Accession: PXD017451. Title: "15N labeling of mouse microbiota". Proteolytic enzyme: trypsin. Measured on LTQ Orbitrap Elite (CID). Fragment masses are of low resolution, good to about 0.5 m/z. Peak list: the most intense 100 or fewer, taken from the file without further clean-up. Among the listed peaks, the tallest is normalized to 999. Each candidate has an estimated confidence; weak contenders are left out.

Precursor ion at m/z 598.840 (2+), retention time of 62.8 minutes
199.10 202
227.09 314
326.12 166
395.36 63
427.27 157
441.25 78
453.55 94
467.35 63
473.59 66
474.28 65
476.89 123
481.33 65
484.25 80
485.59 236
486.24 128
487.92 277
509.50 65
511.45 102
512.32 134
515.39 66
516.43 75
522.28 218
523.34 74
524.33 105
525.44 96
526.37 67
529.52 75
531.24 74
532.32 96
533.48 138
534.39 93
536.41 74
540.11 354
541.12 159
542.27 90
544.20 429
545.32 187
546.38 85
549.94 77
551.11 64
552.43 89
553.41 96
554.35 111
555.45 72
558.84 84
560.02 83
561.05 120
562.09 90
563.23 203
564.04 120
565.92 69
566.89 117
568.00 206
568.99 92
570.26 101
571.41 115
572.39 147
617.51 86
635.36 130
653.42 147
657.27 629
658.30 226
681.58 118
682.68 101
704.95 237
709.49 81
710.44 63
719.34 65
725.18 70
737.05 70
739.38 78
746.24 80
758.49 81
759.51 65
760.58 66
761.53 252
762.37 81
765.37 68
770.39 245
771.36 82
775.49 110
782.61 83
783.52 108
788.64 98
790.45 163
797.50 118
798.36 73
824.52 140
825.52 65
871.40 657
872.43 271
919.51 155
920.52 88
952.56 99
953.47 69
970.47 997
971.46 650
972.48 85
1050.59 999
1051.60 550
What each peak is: 199.10 (a2) | 227.09 (b2) | 326.12 (b3) | 427.27 (b4) | 522.28 (b5-18) | 544.20 (y4) | 545.32 (y4 isotope) | 635.36 (b6-18) | 653.42 (b6) | 657.27 (y5) | 658.30 (y5 isotope) | 770.39 (y6) | 771.36 (y6 isotope) | 790.45 (b7) | 871.40 (y7) | 872.43 (y7 isotope) | 919.51 (b8) | 920.52 (b8 isotope) | 970.47 (y8) | 971.46 (y8 isotope) | 1050.59 (b9) | 1051.60 (b9 isotope)
Assignment: ILVTLLHEMQ, tentative; alternatively IIVTLLHEMQ, tentative
The sequence fits with Ile and with Leu.
Observed mass: 1195.665 Da